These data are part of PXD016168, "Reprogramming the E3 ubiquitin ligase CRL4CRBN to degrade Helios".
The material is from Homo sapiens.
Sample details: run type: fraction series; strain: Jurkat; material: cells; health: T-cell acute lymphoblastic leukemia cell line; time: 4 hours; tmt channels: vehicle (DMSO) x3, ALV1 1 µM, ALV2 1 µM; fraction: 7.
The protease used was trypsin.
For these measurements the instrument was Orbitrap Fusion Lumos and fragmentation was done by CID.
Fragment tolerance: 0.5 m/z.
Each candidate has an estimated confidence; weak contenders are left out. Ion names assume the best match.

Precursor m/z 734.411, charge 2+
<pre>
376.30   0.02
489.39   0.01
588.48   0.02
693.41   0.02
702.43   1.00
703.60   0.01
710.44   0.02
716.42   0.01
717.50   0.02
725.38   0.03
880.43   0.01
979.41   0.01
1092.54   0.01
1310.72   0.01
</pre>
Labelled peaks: 376.30 -> y1; 489.39 -> y2; 588.48 -> y3; 880.43 -> b6; 979.41 -> b7; 1092.54 -> b8; 725.38 -> precursor-H2O^2+
Match: (+229.16)-SM(+15.99)ASEEVLK(+229.16)
Match probability: 0.90
Modified residues: a TMT 6/10/11-plex tag on the N-terminus, oxidation on M2 and a TMT 6/10/11-plex tag on K9 | Chemical formula: C57[13C]8H112N12[15N]2O21S | Share of listed intensity explained: 10% | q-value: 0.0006 | From protein: Nuclear pore complex protein Nup50 (NUP50, Q9UKX7) | Order taken from the database: S1-E6